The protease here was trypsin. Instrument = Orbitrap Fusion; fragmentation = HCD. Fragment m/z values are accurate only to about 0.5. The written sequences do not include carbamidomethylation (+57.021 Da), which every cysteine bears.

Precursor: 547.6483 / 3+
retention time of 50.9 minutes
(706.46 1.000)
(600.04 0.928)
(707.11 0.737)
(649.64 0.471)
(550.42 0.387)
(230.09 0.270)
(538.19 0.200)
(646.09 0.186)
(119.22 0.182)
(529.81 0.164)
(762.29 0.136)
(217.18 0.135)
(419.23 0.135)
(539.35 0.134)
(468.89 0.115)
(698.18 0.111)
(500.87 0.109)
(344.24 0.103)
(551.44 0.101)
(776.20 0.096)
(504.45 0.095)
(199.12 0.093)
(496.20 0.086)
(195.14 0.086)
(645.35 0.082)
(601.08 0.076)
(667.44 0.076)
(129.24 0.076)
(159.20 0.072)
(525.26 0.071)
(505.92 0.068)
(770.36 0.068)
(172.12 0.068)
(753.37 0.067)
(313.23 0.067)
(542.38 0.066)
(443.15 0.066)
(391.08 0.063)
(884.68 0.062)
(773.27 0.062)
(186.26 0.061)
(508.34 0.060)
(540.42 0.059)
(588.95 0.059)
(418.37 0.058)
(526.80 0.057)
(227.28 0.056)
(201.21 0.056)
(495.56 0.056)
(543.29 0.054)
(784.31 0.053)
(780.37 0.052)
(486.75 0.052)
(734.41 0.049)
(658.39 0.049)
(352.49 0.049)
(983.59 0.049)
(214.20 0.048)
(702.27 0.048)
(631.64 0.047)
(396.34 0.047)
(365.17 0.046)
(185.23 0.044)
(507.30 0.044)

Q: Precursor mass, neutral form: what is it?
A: The expression (m/z − 1.00728) × 3 evaluates to 1639.923 Da.

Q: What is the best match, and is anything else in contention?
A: TQNVVVVQMITRPR
Chance of being right: 99%

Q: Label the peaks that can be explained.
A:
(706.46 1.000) y12++
(600.04 0.928) y10++
(707.11 0.737) ?
(649.64 0.471) y11++
(550.42 0.387) y9++
(230.09 0.270) b2
(538.19 0.200) ?
(646.09 0.186) ?
(119.22 0.182) ?
(529.81 0.164) ?
(762.29 0.136) ?
(217.18 0.135) ?
(419.23 0.135) ?
(539.35 0.134) ?
(468.89 0.115) ?
(698.18 0.111) ?
(500.87 0.109) ?
(344.24 0.103) b3
(551.44 0.101) ?
(776.20 0.096) ?
(504.45 0.095) ?
(199.12 0.093) ?
(496.20 0.086) ?
(195.14 0.086) ?
(645.35 0.082) ?
(601.08 0.076) ?
(667.44 0.076) ?
(129.24 0.076) ?
(159.20 0.072) ?
(525.26 0.071) ?
(505.92 0.068) ?
(770.36 0.068) ?
(172.12 0.068) ?
(753.37 0.067) ?
(313.23 0.067) ?
(542.38 0.066) b5
(443.15 0.066) ?
(391.08 0.063) ?
(884.68 0.062) ?
(773.27 0.062) ?
(186.26 0.061) ?
(508.34 0.060) ?
(540.42 0.059) ?
(588.95 0.059) ?
(418.37 0.058) ?
(526.80 0.057) ?
(227.28 0.056) ?
(201.21 0.056) ?
(495.56 0.056) ?
(543.29 0.054) ?
(784.31 0.053) ?
(780.37 0.052) ?
(486.75 0.052) ?
(734.41 0.049) ?
(658.39 0.049) ?
(352.49 0.049) ?
(983.59 0.049) ?
(214.20 0.048) ?
(702.27 0.048) ?
(631.64 0.047) ?
(396.34 0.047) ?
(365.17 0.046) ?
(185.23 0.044) ?
(507.30 0.044) ?

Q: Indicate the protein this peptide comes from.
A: Tautomerase family protein (BK022_19260, A0A1S1P173), residues 63 to 76.

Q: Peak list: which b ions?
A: b2, b3 and b5.

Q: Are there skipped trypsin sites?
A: Count: 0.

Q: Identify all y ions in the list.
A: y9, y10, y11 and y12.